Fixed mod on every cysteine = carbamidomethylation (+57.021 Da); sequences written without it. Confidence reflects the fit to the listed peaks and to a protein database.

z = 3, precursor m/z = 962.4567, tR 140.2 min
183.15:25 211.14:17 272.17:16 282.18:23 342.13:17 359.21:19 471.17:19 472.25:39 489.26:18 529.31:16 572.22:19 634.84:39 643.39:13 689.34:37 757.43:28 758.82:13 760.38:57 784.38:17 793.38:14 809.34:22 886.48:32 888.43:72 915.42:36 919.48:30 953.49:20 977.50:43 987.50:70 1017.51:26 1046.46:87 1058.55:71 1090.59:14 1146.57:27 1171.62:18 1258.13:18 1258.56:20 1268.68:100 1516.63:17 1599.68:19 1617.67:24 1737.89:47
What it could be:
#1 PLLCHYMMPDEETPLAVQACGLSPR (0.99)
Mods: only the fixed ones
Matched intensity: 69%
Measured neutral mass: 2884.348 Da
Interpreted peaks:
183.15	a2
211.14	b2
272.17	y2
282.18	PLA internal
342.13	PDE internal
359.21	y3
471.17	PDEE internal
529.31	y5
572.22	PDEET internal
634.84	y12(2+)
689.34	y6
758.82	b12(2+)
760.38	y7
784.38	b6
809.34	b13(2+)
888.43	y8
915.42	b7
987.50	y9
1046.46	b8
1058.55	y10
1171.62	y11
1268.68	y12
1516.63	b12
1599.68	b13-H2O
1617.67	b13

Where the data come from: Biological source: Homo sapiens. The protease used was trypsin. Peptides were fragmented with HCD.